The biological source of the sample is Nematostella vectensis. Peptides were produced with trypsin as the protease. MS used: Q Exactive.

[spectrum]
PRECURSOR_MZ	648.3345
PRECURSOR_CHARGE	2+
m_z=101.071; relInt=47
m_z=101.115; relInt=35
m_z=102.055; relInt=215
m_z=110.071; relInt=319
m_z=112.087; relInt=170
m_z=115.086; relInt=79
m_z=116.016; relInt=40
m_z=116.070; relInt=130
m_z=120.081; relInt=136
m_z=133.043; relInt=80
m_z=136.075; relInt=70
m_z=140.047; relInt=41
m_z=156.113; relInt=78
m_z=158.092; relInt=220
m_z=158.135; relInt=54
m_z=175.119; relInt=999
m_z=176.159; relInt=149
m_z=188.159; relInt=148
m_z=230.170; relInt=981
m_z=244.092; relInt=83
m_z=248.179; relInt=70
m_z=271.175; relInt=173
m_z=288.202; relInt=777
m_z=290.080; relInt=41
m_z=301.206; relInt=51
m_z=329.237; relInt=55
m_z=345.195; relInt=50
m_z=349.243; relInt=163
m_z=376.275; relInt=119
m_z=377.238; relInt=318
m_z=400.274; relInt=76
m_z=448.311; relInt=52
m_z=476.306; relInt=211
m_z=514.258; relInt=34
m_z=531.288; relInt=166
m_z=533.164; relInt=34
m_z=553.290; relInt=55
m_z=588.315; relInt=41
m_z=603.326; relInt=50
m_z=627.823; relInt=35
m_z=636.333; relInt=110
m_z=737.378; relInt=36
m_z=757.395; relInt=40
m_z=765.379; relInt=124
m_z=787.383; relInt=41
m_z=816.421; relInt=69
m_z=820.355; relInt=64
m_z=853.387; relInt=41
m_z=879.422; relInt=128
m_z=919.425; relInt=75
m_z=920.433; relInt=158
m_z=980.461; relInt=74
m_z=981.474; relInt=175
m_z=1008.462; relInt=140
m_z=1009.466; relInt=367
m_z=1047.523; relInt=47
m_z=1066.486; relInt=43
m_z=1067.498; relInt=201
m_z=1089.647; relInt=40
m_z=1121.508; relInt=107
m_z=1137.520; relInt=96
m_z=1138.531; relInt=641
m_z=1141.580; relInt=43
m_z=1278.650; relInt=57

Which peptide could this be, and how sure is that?
* (tmt)-FVC(cam)ENELR (high, 99%)

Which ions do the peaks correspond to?
mz,ion
175.119,y1+
230.170,tag ion
288.202,y2+
377.238,b1+
158.092,y1-NH3+
102.055,imm. E
476.306,b2+
271.175,y2-NH3+
112.087,imm. R-NH3
531.288,y4+
349.243,a1+
1008.462,b6+
120.081,imm. F
879.422,b5+
765.379,b4+
636.333,b3+
244.092,int(EN)
133.043,imm. C(cam)
919.425,y7+
820.355,y6+
448.311,a2+
290.080,int(C(cam)E)
514.258,y4-NH3+
533.164,int(C(cam)ENE)

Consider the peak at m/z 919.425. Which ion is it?
The ion y7+ accounts for m/z 919.425: the last 7 residues (VCENELR), charge 1+.